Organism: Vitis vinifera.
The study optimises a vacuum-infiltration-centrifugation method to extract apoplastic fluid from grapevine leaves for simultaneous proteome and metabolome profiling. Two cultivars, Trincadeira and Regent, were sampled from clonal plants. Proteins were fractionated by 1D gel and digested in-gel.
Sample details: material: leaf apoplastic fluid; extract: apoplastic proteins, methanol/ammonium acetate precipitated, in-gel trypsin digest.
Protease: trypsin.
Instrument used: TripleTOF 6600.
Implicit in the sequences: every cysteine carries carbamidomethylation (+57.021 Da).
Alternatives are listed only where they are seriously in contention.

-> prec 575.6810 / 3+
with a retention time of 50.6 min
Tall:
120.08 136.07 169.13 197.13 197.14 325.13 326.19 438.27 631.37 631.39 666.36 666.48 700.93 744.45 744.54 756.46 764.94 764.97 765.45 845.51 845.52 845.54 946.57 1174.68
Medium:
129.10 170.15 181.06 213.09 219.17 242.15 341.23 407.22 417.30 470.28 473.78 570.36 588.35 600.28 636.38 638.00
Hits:
1. PVQLLDITTLSQLRK (near certain)
PTMs: none
Theoretical neutral mass: 1724.0196 Da
Mass error: +0.9 ppm
Explained intensity: 44%
Backbone bonds with an ion: 8 of 14
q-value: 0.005
Measured neutral mass: 1724.021 Da
Residues the ladder does not order: P1-V2, D6-I7, S11-K15
Peaks accounted for: 129.10 y1-18, 169.13 a2, 197.13 b2, 242.15 internal QL, 438.27 b4, 473.78 y8(2+), 631.39 y5, 700.93 y12(2+), 744.45 y6, 756.46 y13-17(2+), 764.97 y13(2+), 845.52 y7, 946.57 y8, 1174.68 y10